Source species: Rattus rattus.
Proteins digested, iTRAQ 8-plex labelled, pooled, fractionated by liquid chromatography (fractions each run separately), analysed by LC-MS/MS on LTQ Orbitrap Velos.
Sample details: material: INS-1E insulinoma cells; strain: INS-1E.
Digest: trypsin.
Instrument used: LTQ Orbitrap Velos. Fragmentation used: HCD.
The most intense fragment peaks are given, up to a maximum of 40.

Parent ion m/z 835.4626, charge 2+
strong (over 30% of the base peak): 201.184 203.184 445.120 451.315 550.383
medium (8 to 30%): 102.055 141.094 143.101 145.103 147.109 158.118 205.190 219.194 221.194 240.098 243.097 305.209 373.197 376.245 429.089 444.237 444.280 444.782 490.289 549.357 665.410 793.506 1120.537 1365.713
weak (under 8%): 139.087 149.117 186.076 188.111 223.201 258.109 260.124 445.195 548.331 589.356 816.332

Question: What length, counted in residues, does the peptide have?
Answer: 9 amino acid residues.

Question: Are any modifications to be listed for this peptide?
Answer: Yes, this peptide has acetylation on the N-terminus, an iTRAQ 8-plex tag on K6 and an iTRAQ 8-plex tag on K9.

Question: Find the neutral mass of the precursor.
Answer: In daltons, 1668.911, from (m/z − 1.00728) × 2.

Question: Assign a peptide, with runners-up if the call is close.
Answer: [+42.0106]-AEQSDK[+304.2054]DVK[+304.2054] (99%)

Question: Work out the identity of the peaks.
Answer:
imm(E): 102.055
b2: 243.097
tag ion: 305.209
y1: 451.315
y4^2: 549.357
y2: 550.383
y3: 665.410
b7: 1120.537

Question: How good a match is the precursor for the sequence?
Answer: Using the theoretical m/z of 835.4645, one obtains an error of -2.2 ppm.

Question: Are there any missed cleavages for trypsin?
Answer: 1 missed: after K6.

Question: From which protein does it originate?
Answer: Cytochrome b5 (Cyb5a, P00173, Rattus norvegicus), residues 2 to 10; the same sequence is also encoded elsewhere (other genes: 1).

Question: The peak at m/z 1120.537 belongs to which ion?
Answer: m/z 1120.537 is identified as b7, representing the first 7 residues (AEQSDKD), charge 1+.